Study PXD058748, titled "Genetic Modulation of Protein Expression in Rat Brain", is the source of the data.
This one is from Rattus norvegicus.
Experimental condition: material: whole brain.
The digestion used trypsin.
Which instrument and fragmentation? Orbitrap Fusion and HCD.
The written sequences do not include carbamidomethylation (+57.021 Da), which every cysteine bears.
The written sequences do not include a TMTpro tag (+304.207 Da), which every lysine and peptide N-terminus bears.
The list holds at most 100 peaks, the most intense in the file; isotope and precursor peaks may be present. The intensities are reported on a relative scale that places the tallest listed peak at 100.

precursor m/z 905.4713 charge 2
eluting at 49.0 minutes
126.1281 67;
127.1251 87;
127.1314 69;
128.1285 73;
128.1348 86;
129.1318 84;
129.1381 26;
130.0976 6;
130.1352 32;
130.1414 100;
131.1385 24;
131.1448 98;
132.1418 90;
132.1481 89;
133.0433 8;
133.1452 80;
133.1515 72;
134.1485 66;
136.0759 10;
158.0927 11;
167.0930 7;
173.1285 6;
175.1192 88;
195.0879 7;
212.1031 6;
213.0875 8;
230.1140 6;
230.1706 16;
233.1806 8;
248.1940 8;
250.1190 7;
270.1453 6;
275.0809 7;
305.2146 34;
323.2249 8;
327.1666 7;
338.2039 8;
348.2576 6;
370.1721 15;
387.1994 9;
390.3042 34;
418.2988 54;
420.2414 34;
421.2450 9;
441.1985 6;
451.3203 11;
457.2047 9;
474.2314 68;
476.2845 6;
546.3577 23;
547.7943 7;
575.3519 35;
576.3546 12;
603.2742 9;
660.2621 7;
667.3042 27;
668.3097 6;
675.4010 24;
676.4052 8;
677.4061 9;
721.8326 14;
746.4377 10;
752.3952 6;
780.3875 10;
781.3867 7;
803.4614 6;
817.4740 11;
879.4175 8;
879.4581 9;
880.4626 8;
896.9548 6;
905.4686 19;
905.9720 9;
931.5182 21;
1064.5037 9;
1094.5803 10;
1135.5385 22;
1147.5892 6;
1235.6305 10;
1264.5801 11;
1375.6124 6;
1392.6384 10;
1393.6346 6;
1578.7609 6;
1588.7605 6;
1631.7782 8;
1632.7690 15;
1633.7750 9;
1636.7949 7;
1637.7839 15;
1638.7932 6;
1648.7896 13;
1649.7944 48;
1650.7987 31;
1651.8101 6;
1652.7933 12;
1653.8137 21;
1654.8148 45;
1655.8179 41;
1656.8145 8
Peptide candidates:
1. LQEAANYIESPDR | 0.99
Backbone bonds with an ion: 11 of 12 | Source protein: Neuron navigator 1 (Nav1, D4A5I4) | Order not shown by the fragments: P11-D12
Fragment ions: 175.12 (y1) | 387.20 (y3) | 474.23 (y4) | 603.27 (y5) | 879.42 (y7) | 1064.50 (y9) | 1135.54 (y10) | 1264.58 (y11) | 1392.64 (y12) | 418.30 (b1) | 546.36 (b2) | 675.40 (b3) | 746.44 (b4) | 817.47 (b5) | 931.52 (b6) | 1094.58 (b7) | 158.09 (y1-NH3) | 370.17 (y3-NH3) | 457.20 (y4-NH3) | 1375.61 (y12-NH3) | 390.30 (a1) | 896.95 (precursor-NH3(2+)) | 905.47 (precursor(2+)) | 213.09 (int(PD)) | 136.08 (Imm-Y) | 305.21 (intact tag) | 126.13 (reporter) | 127.13 (reporter) | 127.13 (reporter) | 128.13 (reporter) | 128.13 (reporter) | 129.13 (reporter) | 129.14 (reporter) | 130.14 (reporter) | 130.14 (reporter) | 131.14 (reporter) | 131.14 (reporter) | 132.14 (reporter) | 132.15 (reporter) | 133.15 (reporter) | 133.15 (reporter) | 134.15 (reporter) | 676.41 (b3 M+1) | 905.97 (precursor(2+) M+1) | 1393.63 (y12 M+1)